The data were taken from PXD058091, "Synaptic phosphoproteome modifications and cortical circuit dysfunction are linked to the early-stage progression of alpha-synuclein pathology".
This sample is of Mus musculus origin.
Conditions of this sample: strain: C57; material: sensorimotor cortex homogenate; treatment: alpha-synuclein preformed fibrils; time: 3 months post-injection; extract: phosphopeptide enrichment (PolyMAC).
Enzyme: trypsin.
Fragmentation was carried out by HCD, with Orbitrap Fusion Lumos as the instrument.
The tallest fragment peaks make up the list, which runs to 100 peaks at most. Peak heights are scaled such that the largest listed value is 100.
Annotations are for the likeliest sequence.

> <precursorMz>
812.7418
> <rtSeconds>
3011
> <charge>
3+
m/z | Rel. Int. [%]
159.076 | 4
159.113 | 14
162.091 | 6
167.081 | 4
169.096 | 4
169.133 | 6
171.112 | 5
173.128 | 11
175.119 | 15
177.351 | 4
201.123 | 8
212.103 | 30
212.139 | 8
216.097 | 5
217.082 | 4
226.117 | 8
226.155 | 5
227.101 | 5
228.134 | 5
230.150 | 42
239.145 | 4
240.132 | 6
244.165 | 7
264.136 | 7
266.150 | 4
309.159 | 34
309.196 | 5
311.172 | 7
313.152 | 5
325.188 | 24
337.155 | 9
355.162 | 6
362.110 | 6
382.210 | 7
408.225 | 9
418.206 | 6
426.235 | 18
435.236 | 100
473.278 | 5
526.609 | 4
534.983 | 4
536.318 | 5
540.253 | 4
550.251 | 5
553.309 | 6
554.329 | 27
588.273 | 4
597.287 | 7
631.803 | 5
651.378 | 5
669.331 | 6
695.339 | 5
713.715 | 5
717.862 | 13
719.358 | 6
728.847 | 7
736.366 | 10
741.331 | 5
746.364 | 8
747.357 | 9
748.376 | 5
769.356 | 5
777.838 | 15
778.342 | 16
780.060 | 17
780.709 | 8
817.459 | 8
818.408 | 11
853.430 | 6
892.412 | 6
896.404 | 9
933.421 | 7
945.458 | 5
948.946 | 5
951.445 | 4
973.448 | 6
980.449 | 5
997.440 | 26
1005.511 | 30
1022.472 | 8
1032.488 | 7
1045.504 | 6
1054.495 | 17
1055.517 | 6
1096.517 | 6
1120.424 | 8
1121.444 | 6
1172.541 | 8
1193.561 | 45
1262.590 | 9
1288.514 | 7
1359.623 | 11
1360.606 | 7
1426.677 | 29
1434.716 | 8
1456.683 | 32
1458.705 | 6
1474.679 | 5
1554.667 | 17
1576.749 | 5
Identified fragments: [(175.119, "y1"), (435.236, "y3"), (736.366, "y6"), (896.404, "y7"), (997.440, "y8"), (1096.517, "y9"), (1193.561, "y10"), (597.287, "y10^2"), (1554.667, "y13"), (777.838, "y13^2"), (892.412, "y15^2"), (948.946, "y16^2"), (1054.495, "y18^2"), (201.123, "b2"), (418.206, "y3-NH3"), (540.253, "y9-NH3^2"), (588.273, "y10-H2O^2"), (1262.590, "y11-H3PO4"), (631.803, "y11-H3PO4^2"), (1359.623, "y12-H3PO4"), (1456.683, "y13-H3PO4"), (728.847, "y13-H3PO4^2"), (1005.511, "y18-H3PO4^2"), (1045.504, "y18-H2O^2"), (173.128, "a2"), (325.188, "int(PNL)"), (362.110, "int(PPS(+79.97))"), (426.235, "int(PNLT)"), (554.329, "int(PNLTK)"), (778.342, "y13^2 iso1")]
Ranked matches: {"VTKPNLTKPPS(+79.97)PVTC(+57.02)VSDPYR": "99%"}
PTMs: phosphorylation on S11 and carbamidomethylation on C15
Molecular formula: C104H171N28O35PS
Calculated mass: 2435.1920 Da
Bond coverage: 12 of 20
Residues whose order the peaks leave open: V1-T2, P4-N5, T7-K8, P9-S11, V16-D18, P19-Y20